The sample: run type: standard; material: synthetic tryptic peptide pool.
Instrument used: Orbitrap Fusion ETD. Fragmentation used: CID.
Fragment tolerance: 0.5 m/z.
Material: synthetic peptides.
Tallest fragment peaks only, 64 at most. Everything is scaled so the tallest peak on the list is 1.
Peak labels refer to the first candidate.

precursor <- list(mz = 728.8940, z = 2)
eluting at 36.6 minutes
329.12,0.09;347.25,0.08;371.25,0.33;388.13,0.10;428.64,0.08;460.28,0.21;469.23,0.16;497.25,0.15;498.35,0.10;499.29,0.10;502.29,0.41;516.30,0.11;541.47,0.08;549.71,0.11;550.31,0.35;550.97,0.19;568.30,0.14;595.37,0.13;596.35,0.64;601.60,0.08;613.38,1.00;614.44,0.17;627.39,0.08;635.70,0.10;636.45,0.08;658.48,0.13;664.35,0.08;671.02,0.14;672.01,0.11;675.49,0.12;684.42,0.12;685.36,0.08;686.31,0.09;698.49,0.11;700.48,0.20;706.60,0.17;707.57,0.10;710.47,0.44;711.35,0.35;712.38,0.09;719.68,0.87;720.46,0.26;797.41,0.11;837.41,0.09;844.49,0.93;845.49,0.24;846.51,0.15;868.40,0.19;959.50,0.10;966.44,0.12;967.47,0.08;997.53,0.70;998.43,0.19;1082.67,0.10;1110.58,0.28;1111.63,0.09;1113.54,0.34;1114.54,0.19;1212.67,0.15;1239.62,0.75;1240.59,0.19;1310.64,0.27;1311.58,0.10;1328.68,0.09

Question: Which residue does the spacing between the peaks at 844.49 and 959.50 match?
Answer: The peaks are 115.01 apart, matching aspartate (D) with residue mass 115.03.

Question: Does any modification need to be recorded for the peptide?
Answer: The answer is yes: acetylation on the N-terminus.

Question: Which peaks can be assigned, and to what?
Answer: [(347.25, "y3"), (460.28, "y4"), (844.49, "y8"), (959.50, "y9"), (601.60, "y11^2+"), (658.48, "y12^2+"), (498.35, "b4"), (613.38, "b5"), (710.47, "b6"), (797.41, "b7"), (868.40, "b8"), (997.53, "b9"), (499.29, "b9^2+"), (1110.58, "b10"), (1239.62, "b11"), (1310.64, "b12"), (595.37, "b5-18"), (596.35, "b5-17"), (719.68, "parent-18^2+"), (614.44, "b5 isotope"), (845.49, "y8 isotope"), (998.43, "b9 isotope"), (1111.63, "b10 isotope"), (1240.59, "b11 isotope"), (1311.58, "b12 isotope")]

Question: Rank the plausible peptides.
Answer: (ac)-VLSRDPSAELEAK (strong, 85%)